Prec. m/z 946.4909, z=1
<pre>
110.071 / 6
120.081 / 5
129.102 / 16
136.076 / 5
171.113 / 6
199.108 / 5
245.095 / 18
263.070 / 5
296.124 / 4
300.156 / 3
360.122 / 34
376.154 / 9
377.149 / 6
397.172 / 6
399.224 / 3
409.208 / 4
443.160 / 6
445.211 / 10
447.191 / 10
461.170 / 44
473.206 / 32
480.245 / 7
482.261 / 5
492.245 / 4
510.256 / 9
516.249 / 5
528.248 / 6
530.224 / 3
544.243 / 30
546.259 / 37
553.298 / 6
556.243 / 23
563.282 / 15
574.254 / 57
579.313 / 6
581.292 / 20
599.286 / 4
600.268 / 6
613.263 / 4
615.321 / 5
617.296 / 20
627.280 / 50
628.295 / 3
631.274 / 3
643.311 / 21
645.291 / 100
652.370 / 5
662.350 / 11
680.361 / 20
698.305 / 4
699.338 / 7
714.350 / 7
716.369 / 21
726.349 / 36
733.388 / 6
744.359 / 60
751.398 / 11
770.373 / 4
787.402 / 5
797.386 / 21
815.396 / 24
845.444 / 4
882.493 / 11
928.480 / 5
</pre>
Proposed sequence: TPM(+15.99)DLAVAL
Confidence: 98%
Runners-up: none
Modified residues: oxidation on M3
Chemical formula: C41H71N9O14S
Explained intensity: 81%
Bond coverage: 7 of 8
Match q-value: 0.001
Protein match: DNA-binding protein RFXANK (RFXANK, O14593)
Location: 225-233
Protein's organism: Homo sapiens
Neutral mass: 945.484 Da
Fragment matches:
y8	845.444
b2	199.108
b4	461.170
b5	574.254
b6	645.291
b7	744.359
b8	815.396
b4-CH4SO	397.172
b4-H2O	443.160
b5-CH4SO	510.256
b5-H2O	556.243
b6-CH4SO	581.292
b6-H2O	627.280
b7-CH4SO	680.361
b7-H2O	726.349
b8-CH4SO	751.398
b8-H2O	797.386
a2	171.113
a5	546.259
a6	617.296
a7	716.369
a8	787.402
parent-CH4SO	882.493
parent-H2O	928.480
internal PM(+15.99)	245.095
internal M(+15.99)D	263.070
internal DLA	300.156
internal PM(+15.99)D	360.122
internal M(+15.99)DL	376.154
internal DLAV	399.224
internal M(+15.99)DLA	447.191
internal PM(+15.99)DL	473.206
internal PM(+15.99)DLA	544.243
internal PM(+15.99)DLAV	643.311

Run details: Sample from Homo sapiens. The study tests how the acetonitrile concentration used to elute MHC class I ligands from C18 cartridges changes which ligands are recovered, including modified peptides and allele-specific ligands. Immunoprecipitated MHC eluates from one cell line lysate were split and eluted with 5%, 20%, 35%, 50% acetonitrile or a sequential mix. The data also support a new MHC class I ligand prediction algorithm. Sample conditions: strain: LP-1; material: cell line MHC class I immunopeptides; extract: 35% acetonitrile C18 elution. The peptides were analyzed without enzymatic digestion. The spectra come from Q Exactive, and fragmentation was by HCD.